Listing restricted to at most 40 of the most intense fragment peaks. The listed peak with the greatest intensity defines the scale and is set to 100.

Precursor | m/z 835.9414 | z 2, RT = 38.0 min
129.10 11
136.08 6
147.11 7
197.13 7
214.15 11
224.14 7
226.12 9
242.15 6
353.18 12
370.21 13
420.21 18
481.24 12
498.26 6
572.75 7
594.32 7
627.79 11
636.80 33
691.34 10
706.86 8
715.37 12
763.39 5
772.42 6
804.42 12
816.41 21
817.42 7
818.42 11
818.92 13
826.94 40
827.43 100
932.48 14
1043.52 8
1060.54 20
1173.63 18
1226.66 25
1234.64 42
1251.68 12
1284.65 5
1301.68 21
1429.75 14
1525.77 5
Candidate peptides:
1. QLQQLQQLRDSGEK	fairly high, 90%
Modified residues: none; Precursor error: -3.9 ppm; Taxon: Homo sapiens; Measured neutral mass: 1669.868 Da
Marked peaks: y1 = 147.11, y4 = 420.21, y6 = 691.34, y7 = 804.42, y8 = 932.48, y9 = 1060.54, y10 = 1173.63, y11 = 1301.68, y12 = 1429.75, y12(2+) = 715.37, b2 = 242.15, b3 = 370.21, b4 = 498.26, b10 = 1251.68, y1-H2O = 129.10, y9-NH3 = 1043.52, y11-NH3 = 1284.65, y12-NH3(2+) = 706.86, y13-NH3(2+) = 763.39, b2-H2O = 224.14, b3-NH3 = 353.18, b4-NH3 = 481.24, b5-NH3 = 594.32, b10-NH3 = 1234.64, a2 = 214.15, p-H2O(2+) = 826.94, p-NH3(2+) = 827.43

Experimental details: Material from Homo sapiens was analysed. Proteins were digested with trypsin. Fragment ions were generated by HCD.